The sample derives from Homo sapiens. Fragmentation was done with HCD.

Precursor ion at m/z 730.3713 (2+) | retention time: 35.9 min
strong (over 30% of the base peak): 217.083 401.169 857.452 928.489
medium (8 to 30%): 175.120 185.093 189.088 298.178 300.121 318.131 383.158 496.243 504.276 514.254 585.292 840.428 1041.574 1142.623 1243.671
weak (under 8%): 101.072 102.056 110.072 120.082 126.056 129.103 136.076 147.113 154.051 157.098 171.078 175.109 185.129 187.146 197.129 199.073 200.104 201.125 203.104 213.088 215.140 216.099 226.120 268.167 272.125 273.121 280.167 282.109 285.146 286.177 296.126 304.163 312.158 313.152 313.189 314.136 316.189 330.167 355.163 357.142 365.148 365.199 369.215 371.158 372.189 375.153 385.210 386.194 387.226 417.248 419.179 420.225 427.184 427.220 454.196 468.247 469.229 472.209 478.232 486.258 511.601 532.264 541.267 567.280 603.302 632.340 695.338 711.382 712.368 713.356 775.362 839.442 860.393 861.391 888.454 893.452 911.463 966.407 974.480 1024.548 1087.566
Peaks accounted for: 101.072 -> immonium Q, 102.056 -> immonium E, 175.109 -> internal TT-CO, 175.120 -> y1, 185.093 -> internal TT-H2O, 185.129 -> internal LA, 187.146 -> internal TL-CO, 189.088 -> a2, 197.129 -> internal TL-H2O, 199.073 -> b2-H2O, 200.104 -> internal AQ, 201.125 -> internal SL, 203.104 -> internal TT, 215.140 -> internal TL, 216.099 -> internal QS, 217.083 -> b2, 226.120 -> internal QP, 268.167 -> internal TLA-H2O, 286.177 -> internal TLA, 298.178 -> internal TTL-H2O, 300.121 -> b3-H2O, 304.163 -> y2, 312.158 -> internal SLE-H2O, 313.152 -> internal PQS, 313.189 -> internal LAQ, 316.189 -> internal TTL, 318.131 -> b3, 330.167 -> internal SLE, 365.199 -> y6^2+, 387.226 -> internal TTLA, 401.169 -> b4-H2O, 417.248 -> y3, 419.179 -> b4, 420.225 -> y7-H2O^2+, 504.276 -> y4, 514.254 -> b5-H2O, 532.264 -> b5, 585.292 -> b6-H2O, 603.302 -> b6, 632.340 -> y5, 711.382 -> y6-H2O, 712.368 -> y6-NH3, 713.356 -> b7-H2O, 839.442 -> y7-H2O, 840.428 -> y7-NH3, 857.452 -> y7, 911.463 -> y8-NH3, 928.489 -> y8, 1024.548 -> y9-NH3, 1041.574 -> y9, 1142.623 -> y10, 1243.671 -> y11
Hits:
1. SETTLAQPQSLER 0.99
Elemental formula: C60H102N18O24 | Calculated monoisotopic mass: 1458.7314 Da | Bonds covered: 11 of 12 | Source protein: UBX domain-containing protein 6 (UBXN6, Q9BZV1) | Position in protein: 243-255 | Protein's organism: Homo sapiens | Residues whose order the peaks leave open: S1-E2